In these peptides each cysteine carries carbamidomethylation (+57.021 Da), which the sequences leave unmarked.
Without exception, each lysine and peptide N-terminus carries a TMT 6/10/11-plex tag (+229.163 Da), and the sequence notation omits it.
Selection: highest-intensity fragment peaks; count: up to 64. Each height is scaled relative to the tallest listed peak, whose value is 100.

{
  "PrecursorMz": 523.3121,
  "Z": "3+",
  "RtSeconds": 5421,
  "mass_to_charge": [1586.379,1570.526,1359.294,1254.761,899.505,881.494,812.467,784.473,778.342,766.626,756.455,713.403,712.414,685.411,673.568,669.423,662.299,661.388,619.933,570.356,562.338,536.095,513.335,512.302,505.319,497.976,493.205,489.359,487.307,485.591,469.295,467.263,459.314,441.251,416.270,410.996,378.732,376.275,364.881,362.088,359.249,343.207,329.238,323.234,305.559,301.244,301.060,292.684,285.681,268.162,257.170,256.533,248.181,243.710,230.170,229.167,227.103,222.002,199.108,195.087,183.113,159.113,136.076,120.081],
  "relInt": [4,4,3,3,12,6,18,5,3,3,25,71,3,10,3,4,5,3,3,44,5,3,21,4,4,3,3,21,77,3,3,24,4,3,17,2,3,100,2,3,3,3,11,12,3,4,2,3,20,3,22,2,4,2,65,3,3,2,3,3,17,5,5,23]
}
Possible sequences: {"VSAPEVSVGHK": "confident, 99%"}
Monoisotopic mass: 1566.9135 Da
Intensity explained: 72%
Bond coverage: 9 of 10
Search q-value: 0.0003
Protein match: Neuroblast differentiation-associated protein AHNAK (AHNAK, Q09666)
Position in protein: 331-341
Ions assigned: GH internal = 195.087, PE-CO internal = 199.108, PE internal = 227.103, tag ion = 230.170, y2++ = 257.170, y3++ = 285.681, a1+ = 301.244, b1+ = 329.238, y1-NH3+ = 359.249, y1+ = 376.275, y5++ = 378.732, b2+ = 416.270, a3+ = 459.314, b3-H2O+ = 469.295, b3+ = 487.307, y2+ = 513.335, y3+ = 570.356, y4+ = 669.423, a5+ = 685.411, b5+ = 713.403, y5+ = 756.455, a6+ = 784.473, b6+ = 812.467, b7-H2O+ = 881.494, b7+ = 899.505

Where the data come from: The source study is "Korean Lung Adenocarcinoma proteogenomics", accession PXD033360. The biological source of the sample is Homo sapiens. Conditions of this sample: material: lung tissue; clinical group: never-smoker lung adenocarcinoma without EGFR or ALK alteration; extract: tryptic peptides, high-pH reversed-phase fraction, global proteome; fraction: 12. The digesting enzyme was trypsin. Acquired on Q Exactive with HCD.